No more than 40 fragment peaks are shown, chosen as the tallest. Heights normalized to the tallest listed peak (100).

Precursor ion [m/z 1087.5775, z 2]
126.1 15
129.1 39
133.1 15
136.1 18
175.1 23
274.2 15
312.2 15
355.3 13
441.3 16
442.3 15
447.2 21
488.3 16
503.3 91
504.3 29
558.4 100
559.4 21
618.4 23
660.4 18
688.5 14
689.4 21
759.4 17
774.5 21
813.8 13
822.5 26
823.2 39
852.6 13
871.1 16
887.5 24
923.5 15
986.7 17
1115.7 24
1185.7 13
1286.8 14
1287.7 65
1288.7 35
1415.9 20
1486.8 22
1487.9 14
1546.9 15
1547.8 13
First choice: KLMDSIAKGDEVLTN(+0.98)GGLVGR
Confidence: good, 95%
Could also be: none found
Mods: deamidation on N15
Elemental formula: C92H160N26O32S
Precursor error: -0.4 ppm
Matched intensity: 48%
Backbone bonds with an ion: 9 of 20
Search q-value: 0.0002
Protein's organism: Escherichia coli
Precursor neutral mass: 2173.140 Da
Residues whose order the peaks leave open: K1-D4, S5-I6, G9-D10, V12-L13, T14-N15, G16-G20
Peak labels:
558.4,y6
1287.7,y13
1288.7,y13 iso1
1115.7,y11
887.5,y9 or b8
175.1,y1
1486.8,y15
774.5,y8
559.4,y6 iso1
1415.9,y14
660.4,a6
759.4,b7
986.7,y10
488.3,b4
1487.9,y15 iso1
688.5,b6
355.3,b3-H2O

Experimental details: The origin of the sample is Escherichia coli. Clinical Escherichia coli and Klebsiella pneumoniae isolates were profiled by whole genome sequencing, broth microdilution susceptibility testing and shotgun proteomics to see which antimicrobial resistance proteins can be detected by LC-MS/MS and explain resistance to beta-lactams, aminoglycosides and fluoroquinolones. Protein abundances, including porins, were compared between resistant and susceptible isolates. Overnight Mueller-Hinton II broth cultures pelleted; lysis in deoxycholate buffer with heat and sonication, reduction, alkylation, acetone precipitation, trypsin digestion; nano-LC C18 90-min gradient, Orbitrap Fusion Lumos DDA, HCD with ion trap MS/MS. Experimental condition: material: cell pellet; medium: Mueller-Hinton II broth; time: overnight culture. Proteolytic enzyme: trypsin. MS/MS on Orbitrap Fusion Lumos, fragmentation by HCD. Fragments were measured at unit resolution, so match them within 0.5 m/z.